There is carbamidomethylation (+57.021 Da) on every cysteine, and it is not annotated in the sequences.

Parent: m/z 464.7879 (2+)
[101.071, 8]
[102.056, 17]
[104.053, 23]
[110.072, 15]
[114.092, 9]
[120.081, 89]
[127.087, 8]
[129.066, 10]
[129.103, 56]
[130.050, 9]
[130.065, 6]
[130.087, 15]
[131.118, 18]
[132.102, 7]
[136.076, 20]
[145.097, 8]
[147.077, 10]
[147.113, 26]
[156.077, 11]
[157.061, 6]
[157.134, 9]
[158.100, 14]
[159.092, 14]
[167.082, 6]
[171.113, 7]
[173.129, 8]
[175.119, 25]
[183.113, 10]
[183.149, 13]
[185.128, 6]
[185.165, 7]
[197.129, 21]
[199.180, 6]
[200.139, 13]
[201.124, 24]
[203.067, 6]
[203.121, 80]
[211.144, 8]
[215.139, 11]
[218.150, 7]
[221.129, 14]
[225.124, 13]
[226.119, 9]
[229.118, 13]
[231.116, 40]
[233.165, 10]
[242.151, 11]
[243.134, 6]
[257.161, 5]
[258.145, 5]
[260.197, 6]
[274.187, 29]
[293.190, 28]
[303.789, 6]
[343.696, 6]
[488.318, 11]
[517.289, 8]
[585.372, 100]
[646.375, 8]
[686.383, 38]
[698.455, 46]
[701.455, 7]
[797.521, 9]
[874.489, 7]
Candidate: MVLPTLVR, probability 0.99
Mods: none | Calculated monoisotopic mass: 927.5576 Da | Protein: Importin subunit alpha (LOC116302463, A0A6P8ILG3) | Protein positions: 238-245
Fragment annotation:
ion	m/z
y1	175.12
y2	274.19
y4	488.32
y5	585.37
y5²⁺	293.19
y6	698.46
y7	797.52
b2	231.12
y2-NH3	257.16
a2	203.12
M immonium	104.05

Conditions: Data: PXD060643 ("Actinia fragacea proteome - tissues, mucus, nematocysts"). The sample material stems from Actinia fragacea. Experimental condition: extract: SDT buffer protein extract, trypsin digest. Enzyme: trypsin. The peptide ions were fragmented by HCD; the mass spectrometer was Q Exactive HF.